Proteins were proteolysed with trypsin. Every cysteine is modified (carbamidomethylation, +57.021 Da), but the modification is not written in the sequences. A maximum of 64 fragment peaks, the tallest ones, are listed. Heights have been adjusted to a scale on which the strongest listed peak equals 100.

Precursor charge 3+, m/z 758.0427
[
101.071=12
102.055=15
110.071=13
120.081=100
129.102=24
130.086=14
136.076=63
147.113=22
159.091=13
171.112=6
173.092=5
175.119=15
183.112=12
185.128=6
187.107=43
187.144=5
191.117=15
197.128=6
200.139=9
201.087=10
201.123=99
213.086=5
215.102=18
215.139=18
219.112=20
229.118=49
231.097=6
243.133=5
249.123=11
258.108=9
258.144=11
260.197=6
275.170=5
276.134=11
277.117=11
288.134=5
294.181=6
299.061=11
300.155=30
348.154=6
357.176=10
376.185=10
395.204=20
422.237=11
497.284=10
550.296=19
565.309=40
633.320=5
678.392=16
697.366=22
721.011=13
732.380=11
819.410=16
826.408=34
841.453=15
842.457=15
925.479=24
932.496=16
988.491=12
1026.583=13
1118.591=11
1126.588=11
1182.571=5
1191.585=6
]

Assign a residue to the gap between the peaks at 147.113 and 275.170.
The residue matching the gap of 128.057 is glutamine (Q), residue mass 128.059.

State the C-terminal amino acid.
K = lysine.

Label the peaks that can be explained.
[(101.071, "Q immonium"), (102.055, "E immonium"), (120.081, "F immonium"), (129.102, "y1-H2O"), (130.086, "y1-NH3"), (147.113, "y1"), (187.107, "a2"), (215.102, "b2"), (258.108, "GAE internal"), (258.144, "y2-NH3"), (275.170, "y2"), (276.134, "FGA internal"), (300.155, "AEV internal"), (357.176, "EQV internal"), (376.185, "VEF internal"), (422.237, "y3"), (550.296, "y5"), (633.320, "b6"), (697.366, "y6"), (826.408, "y7"), (925.479, "y8"), (1182.571, "y10")]

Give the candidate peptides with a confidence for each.
#1 DVFTGIGAEVTEQVEFGAFQK - 99%

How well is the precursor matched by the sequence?
Theory gives m/z 758.0426; the error is then +0.2 ppm.

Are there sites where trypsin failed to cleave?
None.

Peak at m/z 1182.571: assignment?
m/z: 1182.571 | Ion: y10 | Description: the last 10 residues (EQVEFGAFQK), charge 1+